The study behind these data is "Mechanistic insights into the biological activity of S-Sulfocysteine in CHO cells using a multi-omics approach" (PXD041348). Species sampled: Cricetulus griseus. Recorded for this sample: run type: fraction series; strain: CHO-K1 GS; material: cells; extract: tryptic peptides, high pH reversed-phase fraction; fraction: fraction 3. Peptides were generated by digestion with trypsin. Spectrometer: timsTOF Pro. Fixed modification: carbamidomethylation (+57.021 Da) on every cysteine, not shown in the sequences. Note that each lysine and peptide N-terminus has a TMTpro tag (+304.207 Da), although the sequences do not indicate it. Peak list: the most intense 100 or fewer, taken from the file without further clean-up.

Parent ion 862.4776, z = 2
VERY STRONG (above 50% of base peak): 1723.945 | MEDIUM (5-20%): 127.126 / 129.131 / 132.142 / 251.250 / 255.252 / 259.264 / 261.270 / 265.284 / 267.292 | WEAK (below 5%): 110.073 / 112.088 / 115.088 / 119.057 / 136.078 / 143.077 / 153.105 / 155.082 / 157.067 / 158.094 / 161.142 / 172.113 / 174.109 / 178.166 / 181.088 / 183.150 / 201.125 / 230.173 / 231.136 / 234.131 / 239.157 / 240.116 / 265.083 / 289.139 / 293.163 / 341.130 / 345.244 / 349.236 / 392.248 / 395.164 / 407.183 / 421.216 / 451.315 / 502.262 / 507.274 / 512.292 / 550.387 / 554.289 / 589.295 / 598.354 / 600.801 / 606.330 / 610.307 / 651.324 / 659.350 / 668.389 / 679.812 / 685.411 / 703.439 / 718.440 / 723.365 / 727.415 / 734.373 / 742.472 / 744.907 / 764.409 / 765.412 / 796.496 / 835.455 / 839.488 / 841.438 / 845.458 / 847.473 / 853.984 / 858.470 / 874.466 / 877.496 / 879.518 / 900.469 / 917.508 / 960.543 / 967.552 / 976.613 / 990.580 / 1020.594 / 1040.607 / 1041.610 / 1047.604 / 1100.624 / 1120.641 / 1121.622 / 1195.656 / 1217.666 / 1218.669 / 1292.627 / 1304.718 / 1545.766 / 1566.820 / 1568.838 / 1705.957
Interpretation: SDGSLLLGASSLSGR (confidence 0.60)
Observed mass: 1722.941 Da
Peaks accounted for: 606.33 (y(6)), 734.37 (y(8)), 847.47 (y(9)), 960.54 (y(10)), 1217.67 (y(13)), 392.25 (b(1)), 507.27 (b(2)), 651.32 (b(4)), 764.41 (b(5)), 877.50 (b(6)), 990.58 (b(7)), 1047.60 (b(8)), 158.09 (y(1)-NH3), 502.26 (y(5)-NH3), 589.30 (y(6)-NH3), 659.35 (y(7)-H2O), 1100.62 (b(9)-H2O), 1723.95 (prec), 112.09 (R-NH3 immonium), 127.13 (reporter), 129.13 (reporter), 132.14 (reporter), 765.41 (b(5)+i), 1218.67 (y(13)+i)